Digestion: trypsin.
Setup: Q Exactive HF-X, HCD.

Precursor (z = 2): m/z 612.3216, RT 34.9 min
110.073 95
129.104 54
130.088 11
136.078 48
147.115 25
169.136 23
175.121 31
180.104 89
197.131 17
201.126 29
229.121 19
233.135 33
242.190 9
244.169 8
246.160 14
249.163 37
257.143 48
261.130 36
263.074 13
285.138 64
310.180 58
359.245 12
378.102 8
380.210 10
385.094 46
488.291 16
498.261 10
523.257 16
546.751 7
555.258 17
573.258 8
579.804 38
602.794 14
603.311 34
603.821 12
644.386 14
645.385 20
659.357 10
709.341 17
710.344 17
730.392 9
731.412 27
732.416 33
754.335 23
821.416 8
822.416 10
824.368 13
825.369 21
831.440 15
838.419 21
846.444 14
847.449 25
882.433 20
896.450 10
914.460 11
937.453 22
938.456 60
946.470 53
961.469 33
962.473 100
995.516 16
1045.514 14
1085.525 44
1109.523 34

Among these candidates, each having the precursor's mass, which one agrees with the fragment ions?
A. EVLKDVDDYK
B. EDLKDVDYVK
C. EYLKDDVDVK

A, sequence EVLKDVDDYK. Compare the matched b and y ions: 8 for A, 1 for B and 1 for C.

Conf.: 99%
Interpreted peaks: 129.104 is y1-H2O+, 130.088 is y1-NH3+, 136.078 is imm Y, 147.115 is y1+, 201.126 is a2+, 229.121 is b2+, 310.180 is y2+, 498.261 is y8++, 603.311 is precursor-H2O++, 754.335 is y6+, 882.433 is y7+, 896.450 is b8-H2O+, 914.460 is b8+, 995.516 is y8+
Looks chimeric with: IM(+15.99)DDSGVEIAR [z=2] - 175.121 is y1+, 246.160 is y2+, 261.130 is b2+, 359.245 is y3+, 488.291 is y4+, 731.412 is y7+, 846.444 is y8+, 961.469 is y9+